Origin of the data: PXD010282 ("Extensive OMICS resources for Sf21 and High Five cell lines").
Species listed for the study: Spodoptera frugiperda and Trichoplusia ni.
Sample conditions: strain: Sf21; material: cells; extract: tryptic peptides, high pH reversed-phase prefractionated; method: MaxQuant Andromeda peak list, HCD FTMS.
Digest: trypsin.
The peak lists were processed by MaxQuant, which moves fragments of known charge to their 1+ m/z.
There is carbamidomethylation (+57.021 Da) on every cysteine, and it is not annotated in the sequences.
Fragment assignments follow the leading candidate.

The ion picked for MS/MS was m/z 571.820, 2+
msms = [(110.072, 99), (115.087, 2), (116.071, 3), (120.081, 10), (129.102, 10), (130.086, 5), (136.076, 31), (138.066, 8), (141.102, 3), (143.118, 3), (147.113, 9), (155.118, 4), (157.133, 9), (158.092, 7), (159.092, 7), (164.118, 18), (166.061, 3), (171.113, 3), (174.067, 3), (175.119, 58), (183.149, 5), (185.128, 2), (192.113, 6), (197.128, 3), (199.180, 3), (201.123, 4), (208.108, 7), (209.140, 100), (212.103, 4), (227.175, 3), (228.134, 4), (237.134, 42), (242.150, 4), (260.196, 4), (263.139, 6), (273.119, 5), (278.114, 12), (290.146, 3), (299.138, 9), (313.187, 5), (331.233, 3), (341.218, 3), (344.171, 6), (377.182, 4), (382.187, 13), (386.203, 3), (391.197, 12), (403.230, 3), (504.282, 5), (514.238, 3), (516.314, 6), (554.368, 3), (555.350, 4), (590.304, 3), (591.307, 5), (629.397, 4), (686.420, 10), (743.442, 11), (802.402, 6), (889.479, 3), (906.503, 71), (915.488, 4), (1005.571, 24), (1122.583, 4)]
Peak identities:
| m/z | ion |
|---|---|
| 175.119 | y1 +R |
| 290.146 | y2 +D |
| 403.230 | y3 +I |
| 516.314 | y4 +L |
| 629.397 | y5 +I |
| 743.442 | y6 +N |
| 906.503 | y7 +Y |
| 1005.571 | y8 +V |
| 237.134 | b2 +HV |
| 514.238 | b4 +YN |
| 158.092 | y1-NH3 |
| 273.119 | y2-NH3 |
| 386.203 | y3-NH3 |
| 889.479 | y7-NH3 |
| 382.187 | b3-H2O |
| 209.140 | a2 |
| 199.180 | internal IL-CO |
| 227.175 | internal IL |
| 228.134 | internal NI |
| 263.139 | internal VY |
| 278.114 | internal YN |
| 341.218 | internal NIL |
| 377.182 | internal VYN |
| 391.197 | internal YNI |
| 504.282 | internal YNIL |
| 110.072 | immonium H |
| 136.076 | immonium Y |
Candidates, best first: {"HVYNILIDR": "confident"}
Chemical formula: C52H83N15O14
Intensity explained: 73%
From protein: non-specific serine/threonine protein kinase (LOC118273317, A0A9R0EN28)
Taxon: Spodoptera frugiperda
Residues whose order the peaks leave open: none